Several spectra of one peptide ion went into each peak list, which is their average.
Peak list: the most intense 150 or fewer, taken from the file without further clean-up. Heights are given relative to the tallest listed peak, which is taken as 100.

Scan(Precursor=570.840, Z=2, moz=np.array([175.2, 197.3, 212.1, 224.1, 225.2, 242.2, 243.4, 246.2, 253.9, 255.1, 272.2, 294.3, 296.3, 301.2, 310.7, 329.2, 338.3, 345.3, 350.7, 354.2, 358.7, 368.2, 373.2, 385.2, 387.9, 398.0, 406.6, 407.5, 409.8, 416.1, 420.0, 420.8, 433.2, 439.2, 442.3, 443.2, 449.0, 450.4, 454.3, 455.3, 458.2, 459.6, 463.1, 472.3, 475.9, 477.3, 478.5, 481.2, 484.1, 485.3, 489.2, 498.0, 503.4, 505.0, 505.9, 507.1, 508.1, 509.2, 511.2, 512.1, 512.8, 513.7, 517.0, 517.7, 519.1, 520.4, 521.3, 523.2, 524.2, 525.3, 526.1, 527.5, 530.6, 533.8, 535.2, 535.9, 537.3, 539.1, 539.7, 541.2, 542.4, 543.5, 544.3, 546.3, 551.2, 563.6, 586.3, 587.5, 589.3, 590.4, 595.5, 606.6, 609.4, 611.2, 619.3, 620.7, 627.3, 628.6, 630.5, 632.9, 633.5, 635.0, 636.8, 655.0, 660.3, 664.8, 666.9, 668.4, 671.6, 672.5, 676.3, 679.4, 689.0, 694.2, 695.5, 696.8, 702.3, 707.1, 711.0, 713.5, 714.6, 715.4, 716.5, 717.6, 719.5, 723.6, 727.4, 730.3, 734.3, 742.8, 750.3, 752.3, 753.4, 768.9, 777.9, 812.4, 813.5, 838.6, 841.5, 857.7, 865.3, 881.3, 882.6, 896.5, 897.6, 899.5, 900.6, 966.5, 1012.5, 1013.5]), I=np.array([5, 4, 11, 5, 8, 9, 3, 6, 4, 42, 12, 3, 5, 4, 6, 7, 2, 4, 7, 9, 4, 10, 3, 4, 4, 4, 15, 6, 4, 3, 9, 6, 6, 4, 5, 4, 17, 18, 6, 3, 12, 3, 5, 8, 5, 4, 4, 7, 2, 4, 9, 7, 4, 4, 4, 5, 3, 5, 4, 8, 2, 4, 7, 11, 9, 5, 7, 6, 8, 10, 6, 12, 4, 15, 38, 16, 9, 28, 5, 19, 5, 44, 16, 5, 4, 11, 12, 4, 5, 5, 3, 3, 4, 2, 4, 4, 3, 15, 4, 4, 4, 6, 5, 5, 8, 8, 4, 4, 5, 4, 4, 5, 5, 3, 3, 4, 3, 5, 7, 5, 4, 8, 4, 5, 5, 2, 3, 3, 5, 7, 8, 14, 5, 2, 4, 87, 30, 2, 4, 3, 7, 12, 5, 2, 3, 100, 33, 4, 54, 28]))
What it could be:
- KLSPEQLVAR: 99%
Intensity explained: 34%
Protein: Small ribosomal subunit protein uS2m (mrp4, O13970)
Location: 5-14
Taxon: Schizosaccharomyces pombe
Stretches of unproven order: L7-V8
Explained peaks:
- 899.5: y8+
- 812.4: y7+
- 1012.5: y9+
- 900.6: y8+ isotope
- 813.5: y7+ isotope
- 1013.5: y9+ isotope
- 450.4: y8++
- 406.6: y7++
- 458.2: y4+
- 586.3: y5+
- 537.3: b5-H2O+
- 242.2: b2+
- 225.2: b2-NH3+
- 715.4: y6+
- 329.2: b3+
- 246.2: y2+
- 224.1: b2-H2O+
- 966.5: b9+
- 716.5: y6+ isotope
- 301.2: a3+

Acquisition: The sample material stems from Schizosaccharomyces pombe. MS/MS fragmentation: CID. Expect fragment mass errors of up to 0.5 m/z.